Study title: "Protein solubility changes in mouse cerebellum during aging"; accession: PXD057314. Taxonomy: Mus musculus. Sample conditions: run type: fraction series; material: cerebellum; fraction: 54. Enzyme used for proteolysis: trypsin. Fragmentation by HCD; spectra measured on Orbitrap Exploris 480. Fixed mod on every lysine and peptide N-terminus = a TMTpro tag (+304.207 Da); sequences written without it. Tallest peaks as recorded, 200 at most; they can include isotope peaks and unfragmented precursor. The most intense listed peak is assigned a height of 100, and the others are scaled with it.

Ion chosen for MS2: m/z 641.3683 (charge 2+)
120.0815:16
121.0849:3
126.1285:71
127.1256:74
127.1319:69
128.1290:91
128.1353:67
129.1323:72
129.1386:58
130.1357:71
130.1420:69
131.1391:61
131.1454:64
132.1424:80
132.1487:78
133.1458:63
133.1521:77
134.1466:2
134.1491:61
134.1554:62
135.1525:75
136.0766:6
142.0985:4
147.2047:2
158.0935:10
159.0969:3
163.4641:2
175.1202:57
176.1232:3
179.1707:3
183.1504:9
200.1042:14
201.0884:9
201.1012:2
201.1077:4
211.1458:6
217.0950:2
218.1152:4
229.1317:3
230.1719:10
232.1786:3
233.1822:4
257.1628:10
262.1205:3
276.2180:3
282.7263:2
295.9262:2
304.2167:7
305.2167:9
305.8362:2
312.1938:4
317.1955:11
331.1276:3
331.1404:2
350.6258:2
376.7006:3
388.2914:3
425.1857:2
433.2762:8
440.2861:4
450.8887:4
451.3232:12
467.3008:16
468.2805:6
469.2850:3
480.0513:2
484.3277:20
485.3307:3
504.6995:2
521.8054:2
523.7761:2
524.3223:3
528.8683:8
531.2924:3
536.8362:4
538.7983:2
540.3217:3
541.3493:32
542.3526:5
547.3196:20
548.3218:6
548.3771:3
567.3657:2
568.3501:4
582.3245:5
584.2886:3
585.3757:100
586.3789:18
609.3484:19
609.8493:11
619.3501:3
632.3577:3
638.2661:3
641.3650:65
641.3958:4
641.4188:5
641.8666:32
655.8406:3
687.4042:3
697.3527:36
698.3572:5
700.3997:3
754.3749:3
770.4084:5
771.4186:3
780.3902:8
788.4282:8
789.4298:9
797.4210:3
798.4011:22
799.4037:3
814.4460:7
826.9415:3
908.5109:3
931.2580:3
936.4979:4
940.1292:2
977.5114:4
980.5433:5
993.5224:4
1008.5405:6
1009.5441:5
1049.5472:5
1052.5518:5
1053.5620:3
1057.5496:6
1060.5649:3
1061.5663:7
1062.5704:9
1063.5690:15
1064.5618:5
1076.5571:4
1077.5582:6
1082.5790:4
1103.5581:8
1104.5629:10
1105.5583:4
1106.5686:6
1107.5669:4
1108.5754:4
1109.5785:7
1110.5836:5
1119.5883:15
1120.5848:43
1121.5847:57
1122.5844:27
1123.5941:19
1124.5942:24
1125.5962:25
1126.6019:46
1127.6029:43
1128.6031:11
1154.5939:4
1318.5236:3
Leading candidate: YNDTPIVR
Conf.: strong
Elemental formula: C51[13C]7H93N13[15N]2O17 | Precursor error: +13.3 ppm | Explained intensity: 69% | Cleavages seen: 6 of 7 | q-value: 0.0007 | Order taken from the database: P5-I6
Annotated peaks: y5 = 585.3757; reporter ion = 128.1290; reporter ion = 132.1424; reporter ion = 132.1487; reporter ion = 133.1521; reporter ion = 135.1525; reporter ion = 127.1256; reporter ion = 129.1323; reporter ion = 126.1285; reporter ion = 130.1357; reporter ion = 130.1420; reporter ion = 127.1319; reporter ion = 128.1353; precursor(2+) = 641.3650; reporter ion = 131.1454; reporter ion = 133.1458; reporter ion = 134.1554; reporter ion = 134.1491; reporter ion = 131.1391; reporter ion = 129.1386; y1 = 175.1202; b3 = 697.3527; precursor(2+)+i = 641.8666; b4 = 798.4011; y4 = 484.3277; y5+i = 586.3789; y4-NH3 = 467.3008; y1-NH3 = 158.0935; y2-NH3 = 257.1628; tag ion = 305.2167; b4-H2O = 780.3902; y7 = 814.4460; immonium Y = 136.0766; b1 = 468.2805; b6 = 1008.5405; a6 = 980.5433; b2 = 582.3245; b3+i = 698.3572; b6+i = 1009.5441; a4 = 770.4084; TPI internal = 312.1938; y5-NH3 = 568.3501; a1 = 440.2861; y7-NH3 = 797.4210; y4+i = 485.3307; y1+i = 176.1232; y6 = 700.3997; precursor-H2O(2+) = 632.3577; b1+i = 469.2850; a4+i = 771.4186; b4+i = 799.4037; NDT internal = 331.1276; y1-NH3+i = 159.0969; y5-H2O = 567.3657; reporter ion = 134.1466